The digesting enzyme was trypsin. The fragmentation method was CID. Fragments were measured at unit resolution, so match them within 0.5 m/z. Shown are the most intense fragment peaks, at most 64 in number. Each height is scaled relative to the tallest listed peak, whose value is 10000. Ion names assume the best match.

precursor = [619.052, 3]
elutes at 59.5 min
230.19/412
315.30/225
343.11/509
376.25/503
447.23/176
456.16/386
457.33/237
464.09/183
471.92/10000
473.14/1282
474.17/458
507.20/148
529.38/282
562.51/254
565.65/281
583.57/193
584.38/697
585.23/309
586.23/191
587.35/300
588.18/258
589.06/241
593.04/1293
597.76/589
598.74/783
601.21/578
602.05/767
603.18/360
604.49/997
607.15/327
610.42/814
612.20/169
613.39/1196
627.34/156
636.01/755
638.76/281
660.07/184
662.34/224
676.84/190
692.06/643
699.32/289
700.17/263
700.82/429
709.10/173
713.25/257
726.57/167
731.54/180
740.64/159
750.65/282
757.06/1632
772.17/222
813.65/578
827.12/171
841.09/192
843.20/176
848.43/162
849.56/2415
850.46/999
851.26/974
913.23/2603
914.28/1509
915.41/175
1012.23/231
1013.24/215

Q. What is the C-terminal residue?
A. K = lysine.

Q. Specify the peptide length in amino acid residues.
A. It has 12 residues.

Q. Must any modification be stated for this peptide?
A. Affirmative: a TMT 6/10/11-plex tag on the N-terminus and a TMT 6/10/11-plex tag on K12.

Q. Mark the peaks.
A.
376.25: y1 +K(+229.16)
471.92: y6^2
529.38: y7^2 +D
636.01: y9^2 +NV
757.06: y11^2 +IE
343.11: b1 +(+229.16)-I
699.32: b4 +IEN
913.23: b6 +VD
914.28: b6 M+1

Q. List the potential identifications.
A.
* (+229.16)-IIENVDVITRPK(+229.16)	99%

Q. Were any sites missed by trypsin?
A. Zero missed sites.

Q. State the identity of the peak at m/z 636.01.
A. mz=636.01; ion=y9^2; description=the last 9 residues (NVDVITRPK), charge 2+

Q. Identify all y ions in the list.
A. y1, y6, y7, y9 and y11.

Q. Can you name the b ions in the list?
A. b1, b4 and b6.